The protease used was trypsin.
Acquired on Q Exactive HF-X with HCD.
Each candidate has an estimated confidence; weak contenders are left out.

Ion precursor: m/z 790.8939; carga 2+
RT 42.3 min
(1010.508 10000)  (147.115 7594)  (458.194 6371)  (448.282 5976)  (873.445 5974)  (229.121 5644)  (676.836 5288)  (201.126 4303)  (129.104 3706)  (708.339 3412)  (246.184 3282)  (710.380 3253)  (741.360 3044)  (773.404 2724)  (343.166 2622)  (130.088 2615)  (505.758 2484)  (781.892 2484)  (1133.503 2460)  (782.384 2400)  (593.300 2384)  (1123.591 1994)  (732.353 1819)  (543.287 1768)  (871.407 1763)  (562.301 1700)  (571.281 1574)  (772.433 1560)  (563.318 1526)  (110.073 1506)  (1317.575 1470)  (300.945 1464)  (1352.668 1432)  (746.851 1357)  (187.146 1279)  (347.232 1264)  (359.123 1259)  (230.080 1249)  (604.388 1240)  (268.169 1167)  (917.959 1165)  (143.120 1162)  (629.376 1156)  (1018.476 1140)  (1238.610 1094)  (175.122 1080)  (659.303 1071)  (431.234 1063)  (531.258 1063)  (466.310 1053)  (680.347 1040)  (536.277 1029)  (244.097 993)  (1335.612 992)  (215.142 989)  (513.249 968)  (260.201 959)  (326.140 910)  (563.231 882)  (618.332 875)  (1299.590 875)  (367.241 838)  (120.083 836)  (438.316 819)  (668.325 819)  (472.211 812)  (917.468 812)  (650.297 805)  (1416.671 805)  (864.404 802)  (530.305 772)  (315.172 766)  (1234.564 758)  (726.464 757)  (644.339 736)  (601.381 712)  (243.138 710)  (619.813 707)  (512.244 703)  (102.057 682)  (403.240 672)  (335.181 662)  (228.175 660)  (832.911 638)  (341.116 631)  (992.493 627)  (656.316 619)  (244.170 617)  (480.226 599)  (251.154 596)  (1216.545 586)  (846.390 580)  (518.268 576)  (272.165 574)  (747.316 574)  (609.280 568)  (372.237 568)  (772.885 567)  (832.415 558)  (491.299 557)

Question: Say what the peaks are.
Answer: 147.115 -> y1 +K; 246.184 -> y2 +V; 347.232 -> y3 +T; 448.282 -> y4 +T; 710.380 -> y6 +FD; 873.445 -> y7 +Y; 1010.508 -> y8 +H; 505.758 -> y8(2+); 1123.591 -> y9 +I; 562.301 -> y9(2+); 1238.610 -> y10 +D; 619.813 -> y10(2+); 1352.668 -> y11 +N; 676.836 -> y11(2+); 741.360 -> y12(2+) +E; 229.121 -> b2 +VE; 343.166 -> b3 +N; 458.194 -> b4 +D; 571.281 -> b5 +I; 708.339 -> b6 +H; 871.407 -> b7 +Y; 1018.476 -> b8 +F; 1133.503 -> b9 +D; 1335.612 -> b11 +TT; 129.104 -> y1-18; 130.088 -> y1-17; 228.175 -> y2-18; 992.493 -> y8-18; 668.325 -> y11-17(2+); 732.353 -> y12-18(2+); 326.140 -> b3-17; 1216.545 -> b10-18; 659.303 -> b11-18(2+); 1416.671 -> b12-18; 201.126 -> a2; 315.172 -> a3; 543.287 -> a5; 680.347 -> a6; 781.892 -> precursor-18(2+); 782.384 -> precursor-17(2+); 230.080 -> internal ND; 244.097 -> internal EN; 251.154 -> internal IH; 341.116 -> internal END-18; 359.123 -> internal END; 472.211 -> internal ENDI; 480.226 -> internal NDIH; 563.231 -> internal HYFD; 102.057 -> E immonium; 110.073 -> H immonium; 120.083 -> F immonium

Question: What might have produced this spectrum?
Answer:
  VENDIHYFDTTVK, probability 99%

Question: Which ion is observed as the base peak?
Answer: m/z: 1010.508 | Ion: y8 | Description: the last 8 residues (HYFDTTVK), charge 1+

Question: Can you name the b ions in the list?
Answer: b2, b3, b4, b5, b6, b7, b8, b9 and b11.

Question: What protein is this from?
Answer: Aminopeptidase (C122C_1984, A0ABM9UZD0, Leuconostoc gasicomitatum), residues 164 to 176 (not unique: other genes encoding it, 1).